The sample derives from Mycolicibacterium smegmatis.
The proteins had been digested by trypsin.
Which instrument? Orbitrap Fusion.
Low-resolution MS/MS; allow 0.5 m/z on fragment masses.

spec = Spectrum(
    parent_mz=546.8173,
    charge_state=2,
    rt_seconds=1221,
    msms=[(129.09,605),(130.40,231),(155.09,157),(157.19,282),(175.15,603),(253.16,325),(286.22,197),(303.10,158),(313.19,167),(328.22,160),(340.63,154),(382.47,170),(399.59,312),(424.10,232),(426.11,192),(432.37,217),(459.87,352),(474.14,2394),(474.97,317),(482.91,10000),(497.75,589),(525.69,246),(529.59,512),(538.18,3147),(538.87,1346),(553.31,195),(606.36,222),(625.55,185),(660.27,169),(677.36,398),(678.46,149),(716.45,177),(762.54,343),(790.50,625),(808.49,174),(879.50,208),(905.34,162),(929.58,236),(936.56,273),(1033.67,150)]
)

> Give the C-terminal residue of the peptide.
That is lysine (K).

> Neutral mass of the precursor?
The neutral mass is 1091.620 Da, from (m/z − 1.00728) × 2.

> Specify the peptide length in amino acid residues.
It has 10 residues.

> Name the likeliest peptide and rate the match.
RGYGTAALRK
Reliability: 0.99

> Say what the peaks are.
* 879.50 = y8+
* 936.56 = y9+
* 606.36 = b6+
* 677.36 = b7+
* 790.50 = b8+
* 474.14 = b9++
* 459.87 = y9-H2O++
* 929.58 = b9-NH3+
* 762.54 = a8+
* 538.18 = parent-H2O++
* 678.46 = b7+ isotope

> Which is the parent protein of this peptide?
N-acetyltransferase domain-containing protein (MSMEG_6565, A0R6I9), residues 195 to 204 (not unique: other genes encoding it, 1).

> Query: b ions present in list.
b6, b7, b8 and b9.

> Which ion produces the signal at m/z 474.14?
The ion at m/z 474.14 is b9++, corresponding to the first 9 residues (RGYGTAALR), charge 2+.